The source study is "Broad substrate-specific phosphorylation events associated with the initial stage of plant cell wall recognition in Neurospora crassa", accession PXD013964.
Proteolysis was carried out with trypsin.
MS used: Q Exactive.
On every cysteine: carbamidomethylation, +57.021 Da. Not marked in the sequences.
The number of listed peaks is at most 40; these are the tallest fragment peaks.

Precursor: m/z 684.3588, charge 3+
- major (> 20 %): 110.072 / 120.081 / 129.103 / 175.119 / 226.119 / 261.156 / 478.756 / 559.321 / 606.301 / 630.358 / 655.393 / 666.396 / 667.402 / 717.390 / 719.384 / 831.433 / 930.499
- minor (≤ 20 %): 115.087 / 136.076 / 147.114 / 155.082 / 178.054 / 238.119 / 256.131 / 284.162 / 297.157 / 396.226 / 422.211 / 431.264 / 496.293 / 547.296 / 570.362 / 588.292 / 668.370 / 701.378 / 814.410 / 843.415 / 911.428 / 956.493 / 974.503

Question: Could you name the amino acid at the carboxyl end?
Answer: That is lysine (K).

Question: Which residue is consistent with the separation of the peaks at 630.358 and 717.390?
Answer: The step is 87.032; serine (S) has residue mass 87.032 and matches it.

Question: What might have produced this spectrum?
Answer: IPAQHTAPGTFVNSAGAGLNK, high, 99%

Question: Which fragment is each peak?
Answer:
| m/z | ion |
|---|---|
| 147.114 | y1 |
| 261.156 | y2 |
| 431.264 | y4 |
| 559.321 | y6 |
| 630.358 | y7 |
| 717.390 | y8 |
| 831.433 | y9 |
| 930.499 | y10 |
| 547.296 | b5 |
| 719.384 | b7 |
| 974.503 | b10 |
| 129.103 | y1-H2O |
| 814.410 | y9-NH3 |
| 701.378 | b7-H2O |
| 956.493 | b10-H2O |
| 478.756 | b10-H2O++ |
| 155.082 | int PG |
| 226.119 | int APG |
| 238.119 | int PGT-H2O |
| 256.131 | int PGT |
| 297.157 | int PAQ |
| 606.301 | int PAQHTA |
| 110.072 | imm. H |
| 120.081 | imm. F |

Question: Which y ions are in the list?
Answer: y1, y2, y4, y6, y7, y8, y9 and y10.

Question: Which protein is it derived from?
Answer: EH domain binding protein epsin 2 (NCU04783, Q7S626), residues 494 to 514.